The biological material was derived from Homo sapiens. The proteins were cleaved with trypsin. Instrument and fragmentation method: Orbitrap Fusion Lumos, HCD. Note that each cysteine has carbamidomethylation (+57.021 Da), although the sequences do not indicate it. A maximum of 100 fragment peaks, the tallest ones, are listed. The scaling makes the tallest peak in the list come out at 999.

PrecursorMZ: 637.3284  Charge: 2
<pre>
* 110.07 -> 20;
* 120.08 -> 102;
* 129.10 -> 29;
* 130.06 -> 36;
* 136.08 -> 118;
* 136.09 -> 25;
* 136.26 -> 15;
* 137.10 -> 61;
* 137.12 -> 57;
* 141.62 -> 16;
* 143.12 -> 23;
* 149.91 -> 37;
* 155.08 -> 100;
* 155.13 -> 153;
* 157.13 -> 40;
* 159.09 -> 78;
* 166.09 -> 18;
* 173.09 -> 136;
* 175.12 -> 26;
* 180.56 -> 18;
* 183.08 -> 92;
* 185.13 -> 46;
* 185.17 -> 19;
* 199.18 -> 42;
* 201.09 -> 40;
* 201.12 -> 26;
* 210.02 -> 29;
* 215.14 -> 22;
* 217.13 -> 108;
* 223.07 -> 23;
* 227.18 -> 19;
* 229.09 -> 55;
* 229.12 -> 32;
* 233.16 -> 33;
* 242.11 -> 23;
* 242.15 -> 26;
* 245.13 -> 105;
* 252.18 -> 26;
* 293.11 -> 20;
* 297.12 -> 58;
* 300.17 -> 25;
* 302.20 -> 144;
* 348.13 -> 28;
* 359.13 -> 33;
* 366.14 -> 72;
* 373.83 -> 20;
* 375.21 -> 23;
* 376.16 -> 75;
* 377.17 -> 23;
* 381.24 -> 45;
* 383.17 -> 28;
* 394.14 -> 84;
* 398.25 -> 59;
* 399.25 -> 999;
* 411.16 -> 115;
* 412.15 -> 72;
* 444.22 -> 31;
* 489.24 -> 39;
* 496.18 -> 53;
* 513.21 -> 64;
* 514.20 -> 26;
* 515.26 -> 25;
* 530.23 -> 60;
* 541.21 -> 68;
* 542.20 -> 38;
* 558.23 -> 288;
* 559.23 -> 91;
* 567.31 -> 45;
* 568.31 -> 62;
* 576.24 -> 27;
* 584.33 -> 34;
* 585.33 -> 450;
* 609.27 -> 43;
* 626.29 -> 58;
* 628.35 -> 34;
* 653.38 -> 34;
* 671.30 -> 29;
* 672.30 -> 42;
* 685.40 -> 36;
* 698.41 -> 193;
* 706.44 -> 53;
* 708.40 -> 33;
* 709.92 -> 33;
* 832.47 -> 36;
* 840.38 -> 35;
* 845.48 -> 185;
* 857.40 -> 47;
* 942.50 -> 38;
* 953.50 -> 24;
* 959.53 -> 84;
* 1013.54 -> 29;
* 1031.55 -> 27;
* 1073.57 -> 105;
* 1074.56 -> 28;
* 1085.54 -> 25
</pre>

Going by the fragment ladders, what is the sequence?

Precursor neutral mass is 1272.642 Da (m/z 637.3284, charge state 2+).

Stepping through the y ions from the C-terminus, beginning from water plus a proton (19.018):
y1 155.13: +136.11 = K(+8.01)
y2 302.20: +147.07 = F
y3 399.25: +97.05 = P
y4 585.33: +186.08 = W
y5 698.41: +113.08 = L/I
y6 845.48: +147.07 = F
y7 959.53: +114.05 = N
y8 1073.57: +114.04 = N
The last y ion falls 200.08 short of MH+, which corresponds to tentatively A + E, order unknown

Reading from the N-terminal end, the b series starts at a proton (1.007):
b2 201.09: +200.08 = tentatively A + E, order unknown
b 576.24: +375.15 = a gap that this step does not resolve

Sequence with mass gaps: [gap 200.08]NNFLWPFK[Label:13C(6)15N(2)]. L = Leu or Ile.

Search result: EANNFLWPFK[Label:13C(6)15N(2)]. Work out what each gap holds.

200.08 = EA (calculated 200.080)
The peptide's calculated mass is 1272.638 Da.

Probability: 99%
Annotated peaks:
- y1, 155.13
- y2, 302.20
- y3, 399.25
- y4, 585.33
- y5, 698.41
- y6, 845.48
- y7, 959.53
- y8, 1073.57
- b2, 201.09
- b5, 576.24
- y1-H2O, 137.12
- y3-H2O, 381.24
- y4-H2O, 567.31
- y4-NH3, 568.31
- y7-NH3, 942.50
- b2-H2O, 183.08
- b3-H2O, 297.12
- b4-H2O, 411.16
- b4-NH3, 412.15
- b5-H2O, 558.23
- b6-NH3, 672.30
- b7-H2O, 857.40
- a2, 173.09
- int. PF-CO, 217.13
- int. NN, 229.09
- int. PF, 245.13
- int. NFL, 375.21
- int. NNF, 376.16
- imm. F, 120.08
- imm. W, 159.09